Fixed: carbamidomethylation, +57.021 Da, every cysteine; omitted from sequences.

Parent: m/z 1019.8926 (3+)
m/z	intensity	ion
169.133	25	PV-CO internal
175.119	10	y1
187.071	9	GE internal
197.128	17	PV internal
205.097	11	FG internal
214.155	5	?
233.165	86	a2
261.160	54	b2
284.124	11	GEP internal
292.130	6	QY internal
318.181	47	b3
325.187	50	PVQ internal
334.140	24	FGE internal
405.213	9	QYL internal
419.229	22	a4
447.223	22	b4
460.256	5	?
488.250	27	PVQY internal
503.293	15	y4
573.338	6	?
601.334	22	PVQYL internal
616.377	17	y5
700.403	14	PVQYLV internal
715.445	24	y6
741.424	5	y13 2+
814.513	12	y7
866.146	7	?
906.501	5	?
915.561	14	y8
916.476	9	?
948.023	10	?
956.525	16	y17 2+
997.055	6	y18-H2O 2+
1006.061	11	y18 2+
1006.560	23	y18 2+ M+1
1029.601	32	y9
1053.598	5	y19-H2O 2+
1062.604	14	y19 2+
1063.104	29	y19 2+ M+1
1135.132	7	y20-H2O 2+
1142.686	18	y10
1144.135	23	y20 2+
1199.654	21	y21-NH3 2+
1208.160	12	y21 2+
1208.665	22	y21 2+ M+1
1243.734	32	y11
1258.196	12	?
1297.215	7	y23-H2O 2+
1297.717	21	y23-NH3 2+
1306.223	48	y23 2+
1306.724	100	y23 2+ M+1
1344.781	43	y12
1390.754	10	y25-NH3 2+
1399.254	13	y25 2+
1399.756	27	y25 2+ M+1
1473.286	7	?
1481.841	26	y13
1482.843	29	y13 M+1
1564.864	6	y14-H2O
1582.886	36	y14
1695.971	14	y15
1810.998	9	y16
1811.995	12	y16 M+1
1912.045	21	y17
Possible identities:
1. IFGEPVQYLVTDITHTTLNTVVLSQLR (prob. 0.99)
PTMs: none
Precursor error: +0.4 ppm
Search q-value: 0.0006
Peptide ends: one end was not made by the enzyme
Stretches of unproven order: I1-F2, P5-V6, S24-L26

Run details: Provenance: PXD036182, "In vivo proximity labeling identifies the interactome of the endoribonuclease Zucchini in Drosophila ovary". The origin of the sample is Drosophila melanogaster. Recorded for this sample: material: ovary; genotype: transgenic Zucchini-TurboID; treatment: bait: Zucchini-TurboID; extract: streptavidin-enriched biotinylated peptides. The protease used was trypsin. Instrument: Orbitrap Eclipse, HCD.